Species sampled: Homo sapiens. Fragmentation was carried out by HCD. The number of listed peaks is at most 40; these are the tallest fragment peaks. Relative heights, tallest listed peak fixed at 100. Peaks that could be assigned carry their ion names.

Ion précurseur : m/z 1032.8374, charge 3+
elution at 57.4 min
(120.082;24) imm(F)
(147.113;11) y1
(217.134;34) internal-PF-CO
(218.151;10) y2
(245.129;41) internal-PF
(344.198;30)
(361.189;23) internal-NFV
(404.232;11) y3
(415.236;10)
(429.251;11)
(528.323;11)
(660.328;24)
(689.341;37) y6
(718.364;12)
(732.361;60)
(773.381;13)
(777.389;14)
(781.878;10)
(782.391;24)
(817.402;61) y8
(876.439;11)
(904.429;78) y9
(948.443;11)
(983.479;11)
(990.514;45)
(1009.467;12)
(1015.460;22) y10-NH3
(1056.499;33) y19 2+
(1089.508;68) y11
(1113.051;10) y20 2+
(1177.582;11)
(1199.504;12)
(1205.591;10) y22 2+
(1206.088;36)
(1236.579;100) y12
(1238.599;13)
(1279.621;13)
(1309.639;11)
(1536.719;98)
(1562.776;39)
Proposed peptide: [Carbamyl]-VRSGPFGQIFRPDNFVFGQSGAGNNWAK
Confidence in the match: high
Other possibilities: n/a
Modifications: carbamylation on the N-terminus
Error: -6.8 ppm
Bond coverage: 11 of 27
Observed mass: 3095.490 Da
Stretches of unproven order: V1-F6, G7-Q8, F10-V16, G18-Q19, G21-A22, G23-N25